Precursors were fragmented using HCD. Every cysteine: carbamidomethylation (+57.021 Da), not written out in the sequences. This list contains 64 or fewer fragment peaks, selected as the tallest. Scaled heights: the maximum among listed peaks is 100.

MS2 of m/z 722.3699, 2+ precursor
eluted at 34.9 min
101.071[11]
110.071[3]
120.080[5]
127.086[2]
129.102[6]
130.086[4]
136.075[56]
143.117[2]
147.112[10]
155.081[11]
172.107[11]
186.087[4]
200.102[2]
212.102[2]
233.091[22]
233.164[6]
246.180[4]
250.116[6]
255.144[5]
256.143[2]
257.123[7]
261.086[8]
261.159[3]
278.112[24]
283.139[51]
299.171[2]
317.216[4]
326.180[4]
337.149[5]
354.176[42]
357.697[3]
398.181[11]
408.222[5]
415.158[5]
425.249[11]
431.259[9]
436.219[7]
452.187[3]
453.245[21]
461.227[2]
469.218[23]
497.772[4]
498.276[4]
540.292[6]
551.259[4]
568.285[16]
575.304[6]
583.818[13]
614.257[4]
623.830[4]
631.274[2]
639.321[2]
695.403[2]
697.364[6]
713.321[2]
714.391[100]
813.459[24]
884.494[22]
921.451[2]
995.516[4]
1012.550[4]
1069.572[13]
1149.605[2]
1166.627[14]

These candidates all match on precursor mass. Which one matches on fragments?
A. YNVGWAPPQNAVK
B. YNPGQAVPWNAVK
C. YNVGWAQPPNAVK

Result: B, YNPGQAVPWNAVK. Compare the matched b and y ions: 7 for A, 14 for B and 7 for C.

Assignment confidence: 99%
Assignments:
imm. Q 101.071
int. PG-CO 127.086
y1-H2O 129.102
y1-NH3 130.086
imm. Y 136.075
y1 147.112
int. PG 155.081
int. QA-CO 172.107
int. GQ 186.087
int. QA 200.102
int. NP 212.102
y2 246.180
a2 250.116
int. GQA 257.123
b2-NH3 261.086
b2 278.112
int. PGQ 283.139
int. QAV 299.171
y3 317.216
int. PGQA 354.176
y6^2 357.697
int. PWN 398.181
b4-NH3 415.158
y4 431.259
int. PGQAV 453.245
int. PWNA 469.218
int. PWNAV 568.285
y11-NH3^2 575.304
y11^2 583.818
b6-NH3 614.257
b6 631.274
y6-NH3 697.364
b7-NH3 713.321
y6 714.391
y7 813.459
y8 884.494
y9-NH3 995.516
y9 1012.550
y10 1069.572
y11-NH3 1149.605
y11 1166.627